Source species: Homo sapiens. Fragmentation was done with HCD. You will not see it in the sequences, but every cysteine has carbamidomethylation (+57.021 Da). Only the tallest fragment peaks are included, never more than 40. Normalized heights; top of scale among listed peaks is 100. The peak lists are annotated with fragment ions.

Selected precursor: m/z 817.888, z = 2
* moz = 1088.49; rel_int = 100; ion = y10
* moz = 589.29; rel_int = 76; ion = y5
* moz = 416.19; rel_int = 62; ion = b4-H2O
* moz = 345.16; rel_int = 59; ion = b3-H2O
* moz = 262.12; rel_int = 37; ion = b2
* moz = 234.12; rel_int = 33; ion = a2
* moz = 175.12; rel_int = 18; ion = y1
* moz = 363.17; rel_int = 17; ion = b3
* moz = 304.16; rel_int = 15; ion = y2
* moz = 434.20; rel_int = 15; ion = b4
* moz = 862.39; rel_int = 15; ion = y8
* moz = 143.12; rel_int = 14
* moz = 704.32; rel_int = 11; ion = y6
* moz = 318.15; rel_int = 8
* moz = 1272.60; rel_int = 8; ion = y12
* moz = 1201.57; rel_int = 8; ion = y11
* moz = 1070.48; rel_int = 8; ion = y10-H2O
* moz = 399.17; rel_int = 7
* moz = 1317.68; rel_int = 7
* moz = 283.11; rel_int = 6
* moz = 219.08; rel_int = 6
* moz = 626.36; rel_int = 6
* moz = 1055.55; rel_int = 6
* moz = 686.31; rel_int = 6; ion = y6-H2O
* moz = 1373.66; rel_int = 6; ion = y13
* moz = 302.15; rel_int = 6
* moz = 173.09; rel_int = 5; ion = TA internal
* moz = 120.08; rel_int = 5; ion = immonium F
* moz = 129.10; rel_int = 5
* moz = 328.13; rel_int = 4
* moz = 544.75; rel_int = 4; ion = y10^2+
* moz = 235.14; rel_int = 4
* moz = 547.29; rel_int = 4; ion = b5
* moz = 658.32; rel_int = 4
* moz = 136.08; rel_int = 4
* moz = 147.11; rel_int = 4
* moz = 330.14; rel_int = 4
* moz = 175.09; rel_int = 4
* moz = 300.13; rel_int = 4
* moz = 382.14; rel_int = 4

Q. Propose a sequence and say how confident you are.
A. NFTAIPEGTN[Deamidated]GVEER, 99%

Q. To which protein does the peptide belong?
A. Dihydropyrimidinase-related protein 3 (DPYSL3, Q14195), residues 347 to 361.